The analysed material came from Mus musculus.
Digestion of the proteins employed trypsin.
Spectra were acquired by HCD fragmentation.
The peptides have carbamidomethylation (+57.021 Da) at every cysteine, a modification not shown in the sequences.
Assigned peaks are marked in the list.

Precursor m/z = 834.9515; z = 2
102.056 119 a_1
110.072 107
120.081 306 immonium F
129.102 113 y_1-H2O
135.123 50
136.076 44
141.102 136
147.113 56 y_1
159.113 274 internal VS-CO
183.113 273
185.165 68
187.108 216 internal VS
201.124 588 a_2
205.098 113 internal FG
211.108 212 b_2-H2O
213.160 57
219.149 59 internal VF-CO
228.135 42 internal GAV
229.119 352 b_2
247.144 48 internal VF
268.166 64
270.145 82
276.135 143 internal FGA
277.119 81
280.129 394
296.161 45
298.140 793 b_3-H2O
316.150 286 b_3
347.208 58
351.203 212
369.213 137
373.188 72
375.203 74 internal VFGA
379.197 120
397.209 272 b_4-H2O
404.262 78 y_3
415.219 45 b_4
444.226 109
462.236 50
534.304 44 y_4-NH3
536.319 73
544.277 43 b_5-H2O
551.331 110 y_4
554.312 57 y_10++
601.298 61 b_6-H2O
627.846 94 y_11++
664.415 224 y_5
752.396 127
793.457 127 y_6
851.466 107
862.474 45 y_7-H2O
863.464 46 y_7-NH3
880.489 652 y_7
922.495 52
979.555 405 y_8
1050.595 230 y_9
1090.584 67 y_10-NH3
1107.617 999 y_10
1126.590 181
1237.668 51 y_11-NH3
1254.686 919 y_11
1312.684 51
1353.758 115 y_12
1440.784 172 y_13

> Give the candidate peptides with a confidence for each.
{"EVSVFGAVSELFTRK": "very high, 99%"}

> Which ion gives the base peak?
At m/z 1107.617: y_10, corresponding to the last 10 residues (GAVSELFTRK), charge 1+.

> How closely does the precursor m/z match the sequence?
+0.1 ppm, based on a calculated m/z of 834.9514.

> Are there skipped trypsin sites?
1 left uncut: after R14.